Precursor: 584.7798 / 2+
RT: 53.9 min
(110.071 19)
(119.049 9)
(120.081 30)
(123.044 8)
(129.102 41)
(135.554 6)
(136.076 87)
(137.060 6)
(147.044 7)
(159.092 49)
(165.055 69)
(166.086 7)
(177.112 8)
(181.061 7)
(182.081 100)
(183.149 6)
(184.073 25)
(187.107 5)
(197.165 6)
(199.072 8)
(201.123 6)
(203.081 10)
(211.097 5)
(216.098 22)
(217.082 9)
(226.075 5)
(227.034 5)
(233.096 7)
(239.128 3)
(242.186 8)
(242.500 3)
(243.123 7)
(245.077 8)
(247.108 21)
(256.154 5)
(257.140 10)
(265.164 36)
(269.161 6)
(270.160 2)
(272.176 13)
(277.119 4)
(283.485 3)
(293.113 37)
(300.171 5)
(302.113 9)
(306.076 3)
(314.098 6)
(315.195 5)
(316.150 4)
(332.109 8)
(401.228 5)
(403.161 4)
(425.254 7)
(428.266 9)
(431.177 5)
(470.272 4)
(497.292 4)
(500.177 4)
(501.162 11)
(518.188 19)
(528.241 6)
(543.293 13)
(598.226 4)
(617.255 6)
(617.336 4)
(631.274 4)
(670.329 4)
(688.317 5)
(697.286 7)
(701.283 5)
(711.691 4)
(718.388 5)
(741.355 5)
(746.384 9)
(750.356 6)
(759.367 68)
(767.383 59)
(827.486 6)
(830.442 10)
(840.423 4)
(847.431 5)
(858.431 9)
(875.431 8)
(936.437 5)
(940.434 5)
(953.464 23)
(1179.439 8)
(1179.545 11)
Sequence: KLWDTDVEY (prob. 99%)
Formula: C54H77N11O18; Calculated mass: 1167.5448 Da; Matched intensity: 39%; Cleavages seen: 6 of 8; Observed mass: 1167.545 Da; Order not shown by the fragments: K1-L2, T5-D6
Fragment annotation: 136.076: Y immonium | 159.092: W immonium | 182.081: y1 | 242.186: b2 | 293.113: y2-H2O | 314.098: DTD-H2O internal | 316.150: TDV internal | 332.109: DTD internal | 403.161: WDT internal | 428.266: b3 | 431.177: DTDV internal | 518.188: WDTD internal | 543.293: b4 | 741.355: b6-H2O | 759.367: b6 | 830.442: a7 | 840.423: b7-H2O | 858.431: b7

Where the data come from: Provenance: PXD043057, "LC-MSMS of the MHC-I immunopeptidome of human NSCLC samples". This one is from Homo sapiens. Sample conditions: material: lung tumor tissue; clinical group: non-small cell lung carcinoma; extract: MHC class I immunoprecipitation (W6/32), eluted peptides. The peptides went into the measurement without being digested by a protease. Source instrument: orbitrap.